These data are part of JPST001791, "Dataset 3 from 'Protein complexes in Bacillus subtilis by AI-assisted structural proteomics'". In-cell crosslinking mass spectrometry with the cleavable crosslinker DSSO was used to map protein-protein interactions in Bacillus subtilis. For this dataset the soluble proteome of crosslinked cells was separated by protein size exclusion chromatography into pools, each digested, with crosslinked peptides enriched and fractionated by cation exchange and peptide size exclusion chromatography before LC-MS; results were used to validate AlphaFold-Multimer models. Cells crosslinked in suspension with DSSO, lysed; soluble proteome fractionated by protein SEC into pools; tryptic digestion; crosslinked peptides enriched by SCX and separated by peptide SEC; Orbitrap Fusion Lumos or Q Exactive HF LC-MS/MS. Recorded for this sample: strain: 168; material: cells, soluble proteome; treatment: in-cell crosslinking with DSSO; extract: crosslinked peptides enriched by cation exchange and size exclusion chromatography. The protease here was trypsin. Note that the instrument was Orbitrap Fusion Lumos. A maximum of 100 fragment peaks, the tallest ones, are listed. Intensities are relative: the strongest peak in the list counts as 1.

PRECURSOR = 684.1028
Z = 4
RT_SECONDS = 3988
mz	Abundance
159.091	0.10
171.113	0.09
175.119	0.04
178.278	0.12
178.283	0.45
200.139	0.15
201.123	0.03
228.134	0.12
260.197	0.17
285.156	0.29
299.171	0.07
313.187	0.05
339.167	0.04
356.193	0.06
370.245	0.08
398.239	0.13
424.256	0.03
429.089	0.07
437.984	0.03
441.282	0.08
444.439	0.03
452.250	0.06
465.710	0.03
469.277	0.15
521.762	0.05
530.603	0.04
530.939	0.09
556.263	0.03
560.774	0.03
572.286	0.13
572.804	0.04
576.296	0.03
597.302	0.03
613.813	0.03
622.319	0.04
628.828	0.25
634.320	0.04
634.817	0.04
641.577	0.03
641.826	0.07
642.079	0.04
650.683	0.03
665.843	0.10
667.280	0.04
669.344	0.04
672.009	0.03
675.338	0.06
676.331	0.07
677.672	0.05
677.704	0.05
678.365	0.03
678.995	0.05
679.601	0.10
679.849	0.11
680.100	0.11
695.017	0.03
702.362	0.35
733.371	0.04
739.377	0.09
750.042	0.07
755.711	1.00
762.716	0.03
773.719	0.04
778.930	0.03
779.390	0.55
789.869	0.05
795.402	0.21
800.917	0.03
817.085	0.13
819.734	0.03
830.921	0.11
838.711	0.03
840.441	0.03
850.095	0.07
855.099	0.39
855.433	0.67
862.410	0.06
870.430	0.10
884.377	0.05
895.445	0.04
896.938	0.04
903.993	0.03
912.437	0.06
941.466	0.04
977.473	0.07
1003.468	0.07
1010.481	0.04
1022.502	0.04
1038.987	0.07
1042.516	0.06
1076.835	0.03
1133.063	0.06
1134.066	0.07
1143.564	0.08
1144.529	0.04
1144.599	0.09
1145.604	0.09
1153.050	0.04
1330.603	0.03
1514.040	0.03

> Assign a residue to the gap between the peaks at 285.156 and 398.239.
Observed 113.083, residue mass 113.084, matched to leucine or isoleucine (L/I).

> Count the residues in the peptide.
Residue count: 24.

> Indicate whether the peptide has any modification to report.
None.

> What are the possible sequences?
GINLAPSKYEAWFITTAHTEQDIK (99%)

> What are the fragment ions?
159.091 immonium W, 171.113 b2, 200.139 int(IN-CO), 228.134 int(IN), 260.197 y2, 285.156 b3, 299.171 int(NLA), 313.187 int(PSK), 370.245 a4, 398.239 b4, 441.282 a5, 452.250 b5-NH3, 469.277 b5, 521.762 y9 2+, 530.603 y13 3+, 572.286 y10 2+, 572.804 b11 2+, 597.302 y15 3+, 628.828 y11 2+, 641.577 y22 4+, 641.826 y22 4+ isotope, 642.079 y22 4+ 2nd isotope, 665.843 b12 2+, 676.331 int(PSKYEA), 679.601 precursor-H2O 4+, 679.849 precursor-NH3 4+, 680.100 precursor-NH3 4+ isotope, 702.362 y12 2+, 733.371 y6, 739.377 b13 2+, 755.711 y19 3+, 779.390 y20 3+, 795.402 y13 2+, 817.085 y21 3+, 830.921 y14 2+, 855.099 y22 3+, 855.433 y22 3+ isotope, 870.430 y7, 895.445 y15 2+, 941.466 y8, 1042.516 y9, 1133.063 y19 2+, 1143.564 y10, 1144.599 b11, 1145.604 b11 isotope